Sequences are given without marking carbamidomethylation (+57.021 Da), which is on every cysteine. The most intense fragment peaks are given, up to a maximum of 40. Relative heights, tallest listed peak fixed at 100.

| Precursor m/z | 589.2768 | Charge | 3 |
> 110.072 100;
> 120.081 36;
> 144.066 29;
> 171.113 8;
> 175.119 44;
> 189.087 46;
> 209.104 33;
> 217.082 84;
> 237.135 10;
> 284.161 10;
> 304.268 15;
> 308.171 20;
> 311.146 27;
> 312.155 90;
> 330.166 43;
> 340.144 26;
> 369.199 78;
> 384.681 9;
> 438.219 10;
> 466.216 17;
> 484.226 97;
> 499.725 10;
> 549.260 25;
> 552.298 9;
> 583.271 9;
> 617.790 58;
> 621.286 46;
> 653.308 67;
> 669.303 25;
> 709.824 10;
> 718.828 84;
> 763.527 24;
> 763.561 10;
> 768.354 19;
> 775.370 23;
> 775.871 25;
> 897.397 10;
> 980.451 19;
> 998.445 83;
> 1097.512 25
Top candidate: DTIMAHVTEFHN[+0.9840]GHR
Chance of being right: 99%
Runners-up: n/a
PTMs: deamidation on N12
Formula: C75H112N24O24S
Theoretical neutral mass: 1764.8002 Da
Error: +4.7 ppm
Explained intensity: 85%
Cleavages seen: 11 of 14
Peak annotations: y1 (175.119); y3 (369.199); y4 (484.226); y5 (621.286); y5^2 (311.146); y6 (768.354); y6^2 (384.681); y7 (897.397); y9 (1097.512); y9^2 (549.260); y10^2 (617.790); y11^2 (653.308); y12^2 (718.828); y13^2 (775.370); b2 (217.082); b3 (330.166); b6 (669.303); y4-H2O (466.216); y12-H2O^2 (709.824); b3-H2O (312.155); b9-H2O (980.451); a2 (189.087); precursor-H2O^3 (583.271); int AH (209.104); int HV (237.135); int AHV (308.171); int MAH (340.144); imm. H (110.072); imm. F (120.081); y13^2+i (775.871)

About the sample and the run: The sample was obtained from Homo sapiens. The study maps SUMOylation sites across the human proteome with a K0-SUMO enrichment strategy and examines co-modification with phosphorylation. U2OS cells were analysed in four replicates under control conditions and, as indicated by the CI label, after inhibition of cyclin-dependent kinases. Each sample was measured unfractionated and as seven fractions. Sample conditions: strain: U2OS; material: cells; extract: SUMO-modified peptides enriched; method: Q Exactive HF, fractionated; fraction: fraction 2. Protein cleavage by trypsin. Fragmentation method: HCD.